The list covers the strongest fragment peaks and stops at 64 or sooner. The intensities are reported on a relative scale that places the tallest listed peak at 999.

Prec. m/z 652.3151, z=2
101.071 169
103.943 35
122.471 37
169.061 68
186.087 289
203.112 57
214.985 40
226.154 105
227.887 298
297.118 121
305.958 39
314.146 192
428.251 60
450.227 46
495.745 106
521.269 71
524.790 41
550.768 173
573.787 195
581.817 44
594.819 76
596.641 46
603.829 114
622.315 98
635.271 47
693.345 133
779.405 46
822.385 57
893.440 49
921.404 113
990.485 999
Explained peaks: y4+ 450.227; y5+ 521.269; y6+ 622.315; y7+ 693.345; y8+ 822.385; y9+ 893.440; y10+ 990.485; y10++ 495.745; b2+ 186.087; b3+ 314.146; y11-H2O++ 550.768; b2-NH3+ 169.061; b3-NH3+ 297.118; Q immonium 101.071
Assignment: GQQPAEATASTSR (very strong)
PTMs: none; Formula: C51H86N18O22; Theoretical neutral mass: 1302.6164 Da; Precursor error: -0.6 ppm; Cleavages seen: 8 of 12; Protein: Paraneoplastic antigen-like protein 8A (PNMA8A, Q86V59); Organism: Homo sapiens; Precursor neutral mass: 1302.616 Da; Residues the ladder does not order: G1-Q2, S10-R13

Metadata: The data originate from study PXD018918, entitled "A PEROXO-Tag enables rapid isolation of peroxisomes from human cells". Origin (species): Homo sapiens. Sample conditions: strain: HEK293T; material: whole-cell lysate; extract: none (whole-cell digest); pool: Control-PEROXO and HA-PEROXO cells combined, high pH fractionated. The peptides come from proteins digested with trypsin. Instrument = Q Exactive HF-X.